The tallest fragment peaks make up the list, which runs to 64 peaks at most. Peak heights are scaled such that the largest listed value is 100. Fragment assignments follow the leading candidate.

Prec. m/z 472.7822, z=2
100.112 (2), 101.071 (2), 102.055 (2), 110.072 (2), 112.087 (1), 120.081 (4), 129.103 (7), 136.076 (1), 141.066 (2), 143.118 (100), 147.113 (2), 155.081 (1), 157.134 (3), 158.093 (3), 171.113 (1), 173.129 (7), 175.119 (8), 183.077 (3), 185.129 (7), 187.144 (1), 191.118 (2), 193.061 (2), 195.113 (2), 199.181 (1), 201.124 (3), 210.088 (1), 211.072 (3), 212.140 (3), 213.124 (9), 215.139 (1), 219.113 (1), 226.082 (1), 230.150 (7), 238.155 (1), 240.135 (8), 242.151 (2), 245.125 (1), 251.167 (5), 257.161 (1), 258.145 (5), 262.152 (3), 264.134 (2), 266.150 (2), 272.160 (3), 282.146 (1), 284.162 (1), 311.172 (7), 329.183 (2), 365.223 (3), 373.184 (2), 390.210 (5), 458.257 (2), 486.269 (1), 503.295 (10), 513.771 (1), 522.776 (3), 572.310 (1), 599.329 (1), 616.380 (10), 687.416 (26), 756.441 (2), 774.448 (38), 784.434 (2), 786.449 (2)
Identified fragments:
101.07 Q immonium
112.09 R-NH3 immonium
143.12 a1
157.13 int(AL-CO)
158.09 y1-NH3
171.11 b1
175.12 y1
185.13 int(AL)
230.15 a2
240.14 b2-H2O
242.15 int(LQ)
245.13 y2-NH3
258.15 b2
262.15 y2
272.16 int(SAL)
311.17 b3-H2O
329.18 b3
373.18 y3-NH3
390.21 y3
486.27 y4-NH3
503.30 y4
616.38 y5
687.42 y6
756.44 y7-H2O
774.45 y7
Ranking:
- (+57.02)-ISALLQSR	85%
- another sequence or form	15%
Molecular formula: C40H73N13O13 | Calculated monoisotopic mass: 943.5451 Da | Error: +5.0 ppm | Share of listed intensity explained: 74% | Cleavages seen: 7 of 7 | Species: Homo sapiens | Neutral mass: 943.550 Da | Stretches of unproven order: none

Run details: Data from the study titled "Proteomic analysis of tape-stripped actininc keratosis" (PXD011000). The sample was sourced from Homo sapiens. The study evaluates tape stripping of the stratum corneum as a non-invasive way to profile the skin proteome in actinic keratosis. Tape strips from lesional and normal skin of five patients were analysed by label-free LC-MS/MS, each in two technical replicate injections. The sample: material: skin stratum corneum (tape strip); clinical group: actinic keratosis lesion. Enzymatic digestion was performed using trypsin. Fragmentation was carried out by HCD, with Q Exactive as the instrument.